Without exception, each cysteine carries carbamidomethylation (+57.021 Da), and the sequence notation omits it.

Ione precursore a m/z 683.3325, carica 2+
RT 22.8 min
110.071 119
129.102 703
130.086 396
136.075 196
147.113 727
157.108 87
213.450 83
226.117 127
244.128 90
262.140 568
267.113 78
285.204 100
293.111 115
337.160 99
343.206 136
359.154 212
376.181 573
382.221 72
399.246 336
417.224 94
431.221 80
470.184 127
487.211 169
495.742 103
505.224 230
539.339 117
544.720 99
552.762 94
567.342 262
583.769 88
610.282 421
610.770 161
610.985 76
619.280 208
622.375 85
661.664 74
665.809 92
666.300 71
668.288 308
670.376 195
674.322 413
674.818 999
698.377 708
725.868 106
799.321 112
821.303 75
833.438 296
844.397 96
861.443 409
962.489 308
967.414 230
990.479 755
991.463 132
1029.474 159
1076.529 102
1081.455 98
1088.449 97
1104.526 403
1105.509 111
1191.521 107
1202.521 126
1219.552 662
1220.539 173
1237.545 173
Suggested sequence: RKNPAMYENDK
Confidence: 0.99
Lower-ranked matches: none close
Monoisotopic mass: 1364.6507 Da | Matched intensity: 79% | Bonds covered: 8 of 10 | Taxon: Mus musculus
Explained peaks:
m/z 129.102: y1-18
m/z 130.086: y1-17
m/z 136.075: immonium Y
m/z 147.113: y1
m/z 244.128: y2-18
m/z 262.140: y2
m/z 285.204: b2
m/z 293.111: internal-YE
m/z 359.154: y3-17
m/z 376.181: y3
m/z 382.221: b3-17
m/z 399.246: b3
m/z 431.221: b7^2
m/z 487.211: y4-18
m/z 495.742: b8^2
m/z 505.224: y4
m/z 539.339: a5
m/z 552.762: b9^2
m/z 567.342: b5
m/z 610.282: b10^2
m/z 668.288: y5
m/z 670.376: a6
m/z 674.322: p-18^2
m/z 674.818: p-17^2
m/z 698.377: b6
m/z 799.321: y6
m/z 833.438: a7
m/z 861.443: b7
m/z 962.489: a8
m/z 967.414: y8
m/z 990.479: b8
m/z 1076.529: a9
m/z 1081.455: y9
m/z 1104.526: b9
m/z 1202.521: b10-17
m/z 1219.552: b10

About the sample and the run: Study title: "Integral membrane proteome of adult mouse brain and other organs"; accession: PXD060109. The analysed material came from Mus musculus. Sample conditions: genotype: wild type; material: kidney; extract: integral membrane fraction (carbonate-extracted); time: adult. The sample was digested using trypsin.